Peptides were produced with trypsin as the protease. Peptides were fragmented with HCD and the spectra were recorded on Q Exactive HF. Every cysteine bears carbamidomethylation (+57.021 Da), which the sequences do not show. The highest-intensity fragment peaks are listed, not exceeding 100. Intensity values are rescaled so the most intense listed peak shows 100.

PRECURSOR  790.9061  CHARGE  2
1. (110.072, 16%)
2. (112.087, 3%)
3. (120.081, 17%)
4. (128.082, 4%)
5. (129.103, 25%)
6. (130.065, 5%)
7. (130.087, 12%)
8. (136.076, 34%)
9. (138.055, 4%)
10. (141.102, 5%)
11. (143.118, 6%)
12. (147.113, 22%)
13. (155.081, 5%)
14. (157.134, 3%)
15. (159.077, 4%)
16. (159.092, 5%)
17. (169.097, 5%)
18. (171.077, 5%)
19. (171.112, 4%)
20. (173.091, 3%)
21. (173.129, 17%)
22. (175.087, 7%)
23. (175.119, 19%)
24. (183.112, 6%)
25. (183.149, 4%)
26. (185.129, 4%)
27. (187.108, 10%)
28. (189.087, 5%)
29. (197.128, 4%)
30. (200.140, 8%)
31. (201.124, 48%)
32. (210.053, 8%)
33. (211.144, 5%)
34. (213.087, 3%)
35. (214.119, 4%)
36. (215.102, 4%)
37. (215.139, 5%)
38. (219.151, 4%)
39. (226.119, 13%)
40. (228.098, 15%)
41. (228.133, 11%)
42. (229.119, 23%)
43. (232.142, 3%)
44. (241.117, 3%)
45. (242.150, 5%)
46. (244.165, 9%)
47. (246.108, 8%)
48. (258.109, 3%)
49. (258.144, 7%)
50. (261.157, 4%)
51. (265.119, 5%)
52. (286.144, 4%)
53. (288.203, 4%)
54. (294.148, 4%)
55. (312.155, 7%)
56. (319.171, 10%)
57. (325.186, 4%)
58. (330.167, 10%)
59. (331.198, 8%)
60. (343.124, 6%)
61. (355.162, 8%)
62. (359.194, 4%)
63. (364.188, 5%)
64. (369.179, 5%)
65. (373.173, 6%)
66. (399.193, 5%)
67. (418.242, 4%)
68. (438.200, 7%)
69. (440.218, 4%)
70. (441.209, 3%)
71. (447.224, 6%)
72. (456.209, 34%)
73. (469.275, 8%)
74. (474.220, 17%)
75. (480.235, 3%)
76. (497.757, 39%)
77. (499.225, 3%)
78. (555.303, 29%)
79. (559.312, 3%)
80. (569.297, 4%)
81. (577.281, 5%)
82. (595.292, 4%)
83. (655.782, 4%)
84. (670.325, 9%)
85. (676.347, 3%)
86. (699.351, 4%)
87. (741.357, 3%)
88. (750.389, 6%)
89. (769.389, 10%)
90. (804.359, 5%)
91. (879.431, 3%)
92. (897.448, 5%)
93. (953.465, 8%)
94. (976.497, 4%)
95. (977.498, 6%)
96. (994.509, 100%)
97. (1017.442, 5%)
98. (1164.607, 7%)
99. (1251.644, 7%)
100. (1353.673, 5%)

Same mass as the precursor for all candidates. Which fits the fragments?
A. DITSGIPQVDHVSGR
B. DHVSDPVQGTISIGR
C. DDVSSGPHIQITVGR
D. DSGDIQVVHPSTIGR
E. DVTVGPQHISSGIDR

Choice A (DITSGIPQVDHVSGR). The number of matched b and y ions is 15 for A, 2 for B, 2 for C, 2 for D and 3 for E.

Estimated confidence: 99%
Matched peaks:
175.119 y1
232.142 y2
319.171 y3
418.242 y4
555.303 y5
670.325 y6
769.389 y7
897.448 y8
994.509 y9
497.757 y9 2+
1164.607 y11
1251.644 y12
229.119 b2
330.167 b3
474.220 b5
976.497 y9-H2O
312.155 b3-H2O
456.209 b5-H2O
569.297 b6-H2O
201.124 a2
143.118 int GI-CO
169.097 int VS-H2O
171.077 int TS-H2O
171.112 int GI
183.149 int IP-CO
187.108 int VS
189.087 int TS
197.128 int IT-H2O
200.140 int QV-CO
211.144 int IP
215.102 int VD
215.139 int IT
226.119 int PQ
228.098 int TSG-H2O
228.133 int QV
246.108 int TSG
258.144 int SGI
325.186 int PQV
359.194 int ITSG
110.072 immonium H
112.087 immonium R-NH3